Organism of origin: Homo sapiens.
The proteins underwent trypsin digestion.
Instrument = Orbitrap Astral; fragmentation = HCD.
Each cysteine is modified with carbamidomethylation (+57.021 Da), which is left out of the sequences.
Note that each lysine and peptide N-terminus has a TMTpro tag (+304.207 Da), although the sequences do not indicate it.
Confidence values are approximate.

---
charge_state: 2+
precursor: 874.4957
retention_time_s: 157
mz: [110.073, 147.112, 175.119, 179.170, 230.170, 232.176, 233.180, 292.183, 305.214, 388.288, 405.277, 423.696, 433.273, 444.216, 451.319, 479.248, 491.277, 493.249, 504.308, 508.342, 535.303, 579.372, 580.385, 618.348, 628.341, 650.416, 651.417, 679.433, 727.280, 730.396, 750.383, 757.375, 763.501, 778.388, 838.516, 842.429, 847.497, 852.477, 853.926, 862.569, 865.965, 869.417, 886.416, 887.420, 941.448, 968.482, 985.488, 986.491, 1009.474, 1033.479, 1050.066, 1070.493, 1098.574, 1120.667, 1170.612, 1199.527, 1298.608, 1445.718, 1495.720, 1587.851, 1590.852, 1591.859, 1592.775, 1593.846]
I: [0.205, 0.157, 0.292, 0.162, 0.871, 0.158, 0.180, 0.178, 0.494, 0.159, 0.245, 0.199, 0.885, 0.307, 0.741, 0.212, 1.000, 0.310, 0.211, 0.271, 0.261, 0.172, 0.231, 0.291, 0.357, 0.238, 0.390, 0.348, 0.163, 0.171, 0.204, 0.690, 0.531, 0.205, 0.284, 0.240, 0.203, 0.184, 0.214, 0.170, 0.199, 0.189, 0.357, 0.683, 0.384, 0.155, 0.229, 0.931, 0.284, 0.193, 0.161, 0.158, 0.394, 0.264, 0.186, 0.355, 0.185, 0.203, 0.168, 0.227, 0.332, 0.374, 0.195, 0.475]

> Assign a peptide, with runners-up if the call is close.
AN(+0.98)HEEVLAAGK [0.98]

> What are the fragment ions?
110.073 (imm. H), 305.214 (whole tag), 451.319 (y1), 491.277 (b2), 493.249 (b6²⁺), 508.342 (y2), 579.372 (y3), 628.341 (b3), 650.416 (y4), 757.375 (b4), 763.501 (y5), 862.569 (y6), 886.416 (b5), 985.488 (b6), 1098.574 (b7), 1120.667 (y8)

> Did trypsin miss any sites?
Missed cleavages: none.

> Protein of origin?
Purine nucleoside phosphorylase (PNP, P00491), residues 255 to 265.